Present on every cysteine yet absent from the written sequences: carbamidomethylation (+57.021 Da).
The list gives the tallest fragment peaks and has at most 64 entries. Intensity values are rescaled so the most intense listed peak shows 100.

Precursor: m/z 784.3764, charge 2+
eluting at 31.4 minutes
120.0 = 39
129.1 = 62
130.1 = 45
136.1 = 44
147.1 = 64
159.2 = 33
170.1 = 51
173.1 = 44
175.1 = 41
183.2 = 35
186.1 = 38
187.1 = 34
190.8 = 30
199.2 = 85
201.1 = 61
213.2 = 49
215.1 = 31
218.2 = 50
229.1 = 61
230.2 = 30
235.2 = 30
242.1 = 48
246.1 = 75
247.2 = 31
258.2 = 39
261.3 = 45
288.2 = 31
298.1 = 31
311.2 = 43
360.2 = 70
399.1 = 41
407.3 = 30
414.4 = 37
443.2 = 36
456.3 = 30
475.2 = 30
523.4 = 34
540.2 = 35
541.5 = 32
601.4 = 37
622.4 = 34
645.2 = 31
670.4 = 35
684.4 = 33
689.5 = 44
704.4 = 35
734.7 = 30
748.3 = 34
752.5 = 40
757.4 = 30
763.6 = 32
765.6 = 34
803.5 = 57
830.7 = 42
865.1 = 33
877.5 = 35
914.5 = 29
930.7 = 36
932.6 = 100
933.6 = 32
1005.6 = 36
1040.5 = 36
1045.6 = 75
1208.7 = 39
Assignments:
* 147.1 = y1
* 475.2 = y4
* 704.4 = y6
* 803.5 = y7
* 932.6 = y8
* 1045.6 = y9
* 1208.7 = y10
* 246.1 = b2
* 360.2 = b3
* 129.1 = y1-18
* 914.5 = y8-18
* 229.1 = b2-17
* 218.2 = a2
* 523.4 = y9(2+) or b4
* 136.1 = Imm-Y
* 933.6 = y8 iso1
Peptide candidates:
1. NMNYLEVNDNTIK 99%
Molecular formula: C66H106N18O24S | Error: +2.2 ppm | Intensity explained: 32% | Bonds covered: 8 of 12 | Source protein: Periplasmic chaperone PpiD (ppiD, P57550) | Position in protein: 107-119 | Precursor neutral mass: 1566.738 Da | Stretches of unproven order: N1-M2, N8-D9, N10-I12

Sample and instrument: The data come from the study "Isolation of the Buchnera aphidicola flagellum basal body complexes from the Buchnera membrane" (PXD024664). The analysed material came from Buchnera aphidicola str. APS (Acyrthosiphon pisum). The sample: strain: APS (symbiont of Acyrthosiphon pisum); material: Buchnera cells isolated from pea aphids; host: Acyrthosiphon pisum line LSR1, 4th instar. The digesting enzyme was trypsin. These spectra were measured on Orbitrap Fusion. Fragments were measured at unit resolution, so match them within 0.5 m/z.